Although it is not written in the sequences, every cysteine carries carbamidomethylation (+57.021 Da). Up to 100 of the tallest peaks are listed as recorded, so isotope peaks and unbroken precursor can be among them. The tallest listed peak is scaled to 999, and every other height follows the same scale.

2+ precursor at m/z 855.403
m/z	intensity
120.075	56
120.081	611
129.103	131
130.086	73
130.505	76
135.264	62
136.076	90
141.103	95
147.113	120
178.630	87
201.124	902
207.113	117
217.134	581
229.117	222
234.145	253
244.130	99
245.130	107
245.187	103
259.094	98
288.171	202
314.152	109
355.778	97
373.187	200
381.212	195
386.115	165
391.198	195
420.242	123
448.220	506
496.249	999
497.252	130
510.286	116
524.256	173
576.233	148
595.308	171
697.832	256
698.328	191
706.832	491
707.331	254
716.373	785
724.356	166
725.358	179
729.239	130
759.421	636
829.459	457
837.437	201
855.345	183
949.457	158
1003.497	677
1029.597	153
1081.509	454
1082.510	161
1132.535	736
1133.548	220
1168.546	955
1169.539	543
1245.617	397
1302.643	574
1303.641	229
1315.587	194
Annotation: [(147.113, "y1"), (234.145, "y2"), (381.212, "y3"), (496.249, "y4"), (595.308, "y5"), (724.356, "y6"), (837.437, "y7"), (1081.509, "y9"), (1168.546, "y10"), (1315.587, "y11"), (706.832, "y12++"), (129.103, "y1-H2O"), (130.086, "y1-NH3"), (949.457, "y8-NH3"), (697.832, "y12-H2O++"), (524.256, "b5-NH3"), (576.233, "int(PFSDE)"), (120.081, "Imm-F"), (497.252, "y4 isotope"), (698.328, "y12-H2O++ isotope"), (707.331, "y12++ isotope"), (725.358, "y6 isotope"), (1082.510, "y9 isotope")]
Leading candidate: QPAPFSDEIEVDFSK picked at isotope +1 (0.80) / Q[Deamidated]PAPFSDEIEVDFSK (0.10)
Species: Homo sapiens
Measured neutral mass: 1708.791 Da (M+1 peak)

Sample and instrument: Sample: Homo sapiens. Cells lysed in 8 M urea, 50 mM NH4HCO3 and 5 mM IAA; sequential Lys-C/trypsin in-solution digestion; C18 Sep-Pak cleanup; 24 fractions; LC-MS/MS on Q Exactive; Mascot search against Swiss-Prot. Experimental condition: run type: fraction series; strain: Hep3B; material: cells; health: hepatocellular carcinoma; method: Q Exactive, data-dependent LC-MS/MS; fraction: fraction 1. Tandem mass spectra were obtained by HCD.